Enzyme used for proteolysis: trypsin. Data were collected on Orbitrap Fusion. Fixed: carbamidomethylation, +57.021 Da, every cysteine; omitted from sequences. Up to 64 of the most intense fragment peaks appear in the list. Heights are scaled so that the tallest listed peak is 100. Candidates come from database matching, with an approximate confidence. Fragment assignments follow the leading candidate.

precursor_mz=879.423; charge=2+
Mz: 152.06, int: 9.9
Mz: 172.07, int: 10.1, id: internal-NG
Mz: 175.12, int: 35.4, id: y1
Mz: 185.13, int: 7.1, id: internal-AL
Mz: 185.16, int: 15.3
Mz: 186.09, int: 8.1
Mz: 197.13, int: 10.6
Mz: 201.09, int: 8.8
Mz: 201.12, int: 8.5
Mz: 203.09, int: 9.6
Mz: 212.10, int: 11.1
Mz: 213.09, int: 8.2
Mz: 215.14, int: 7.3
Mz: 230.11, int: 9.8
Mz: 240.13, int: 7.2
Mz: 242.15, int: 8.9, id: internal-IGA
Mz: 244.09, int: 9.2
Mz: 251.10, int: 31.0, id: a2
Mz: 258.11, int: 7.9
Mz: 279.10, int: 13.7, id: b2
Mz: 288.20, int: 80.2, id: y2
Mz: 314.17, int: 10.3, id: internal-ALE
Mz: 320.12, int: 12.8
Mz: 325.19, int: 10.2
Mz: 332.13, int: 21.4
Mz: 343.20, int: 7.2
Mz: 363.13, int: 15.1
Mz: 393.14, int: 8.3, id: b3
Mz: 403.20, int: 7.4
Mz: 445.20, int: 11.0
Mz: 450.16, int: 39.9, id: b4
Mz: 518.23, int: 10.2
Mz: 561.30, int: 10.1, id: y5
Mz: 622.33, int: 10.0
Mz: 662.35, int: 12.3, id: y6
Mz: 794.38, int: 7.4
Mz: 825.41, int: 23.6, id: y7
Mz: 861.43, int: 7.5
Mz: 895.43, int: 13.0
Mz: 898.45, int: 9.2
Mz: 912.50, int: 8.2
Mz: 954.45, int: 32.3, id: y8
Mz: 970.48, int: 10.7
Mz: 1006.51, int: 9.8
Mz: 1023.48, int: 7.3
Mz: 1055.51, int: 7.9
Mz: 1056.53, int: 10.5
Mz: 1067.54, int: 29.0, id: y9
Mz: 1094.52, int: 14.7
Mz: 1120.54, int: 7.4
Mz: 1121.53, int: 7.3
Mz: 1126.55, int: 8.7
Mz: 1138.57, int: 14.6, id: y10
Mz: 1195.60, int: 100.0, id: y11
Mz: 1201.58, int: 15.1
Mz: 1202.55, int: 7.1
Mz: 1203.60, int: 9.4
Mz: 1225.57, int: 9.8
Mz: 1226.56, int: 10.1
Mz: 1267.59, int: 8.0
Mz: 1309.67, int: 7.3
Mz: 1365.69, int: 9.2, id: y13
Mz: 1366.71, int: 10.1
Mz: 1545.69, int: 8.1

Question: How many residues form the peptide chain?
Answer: 16 residues.

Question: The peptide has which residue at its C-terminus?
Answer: R (arginine).

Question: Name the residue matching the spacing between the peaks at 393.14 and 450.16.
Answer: Gap: 57.02 | Match: glycine (G) | Residue mass: 57.02

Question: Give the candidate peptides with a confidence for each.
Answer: DYNGIGALEYTTGDIR, 99%
Looks chimeric with: VIDGFMAQTGDVQYGR, charge 2, m/z 878.92; its peaks: 622.33 [y5], 794.38 [y7], 895.43 [y8], 1023.48 [y9], 1094.52 [y10]